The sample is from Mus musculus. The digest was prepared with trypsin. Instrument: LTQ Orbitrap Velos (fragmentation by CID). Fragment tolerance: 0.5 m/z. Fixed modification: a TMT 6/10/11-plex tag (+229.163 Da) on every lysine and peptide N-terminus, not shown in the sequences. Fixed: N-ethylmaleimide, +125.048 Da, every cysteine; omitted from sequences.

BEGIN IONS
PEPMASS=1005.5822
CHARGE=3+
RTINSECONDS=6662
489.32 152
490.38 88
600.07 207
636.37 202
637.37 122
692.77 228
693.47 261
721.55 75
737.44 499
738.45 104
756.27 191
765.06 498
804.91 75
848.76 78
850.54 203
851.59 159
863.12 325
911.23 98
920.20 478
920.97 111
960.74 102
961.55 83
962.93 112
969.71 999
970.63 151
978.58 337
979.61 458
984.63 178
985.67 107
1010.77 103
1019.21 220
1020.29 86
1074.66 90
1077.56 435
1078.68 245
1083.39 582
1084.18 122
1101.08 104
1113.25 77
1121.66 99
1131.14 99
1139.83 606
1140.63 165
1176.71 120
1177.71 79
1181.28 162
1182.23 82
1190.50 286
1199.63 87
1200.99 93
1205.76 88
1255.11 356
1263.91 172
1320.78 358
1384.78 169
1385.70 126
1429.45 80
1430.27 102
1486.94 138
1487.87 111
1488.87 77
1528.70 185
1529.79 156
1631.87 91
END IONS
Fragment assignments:
- 489.32: y2
- 600.07: b6²⁺
- 636.37: y3
- 692.77: b8²⁺
- 721.55: b9²⁺
- 737.44: y4
- 738.45: y4+i
- 765.06: b10²⁺
- 850.54: y5
- 863.12: b12²⁺
- 920.20: b13²⁺
- 969.71: b14²⁺
- 978.58: y6
- 984.63: b4
- 985.67: b4+i
- 1019.21: b15²⁺
- 1077.56: y7
- 1078.68: y7+i
- 1083.39: b16²⁺
- 1139.83: b17²⁺
- 1176.71: y8
- 1177.71: y8+i
- 1181.28: b18-H2O²⁺
- 1190.50: b18²⁺
- 1205.76: y20-H2O²⁺
- 1255.11: b19-H2O²⁺ or b19-NH3²⁺
- 1263.91: b19²⁺
- 1384.78: b8
- 1385.70: b8+i
- 1486.94: y11
- 1487.87: y11+i
- 1528.70: b10
- 1529.79: b10+i
Putative peptide: KFSYVDADGSPVNVVQLTFLK (confidence 99%)
Chemical formula: C132[13C]12H227N28[15N]3O38 | Calculated monoisotopic mass: 3013.7097 Da | Precursor mass error: +5.0 ppm | Matched intensity: 69% | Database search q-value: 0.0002 | Protein match: Collagen type V alpha 3 chain (Col5a3, Q9JLI2) | Position in protein: 1612-1632 | Observed mass: 3013.725 Da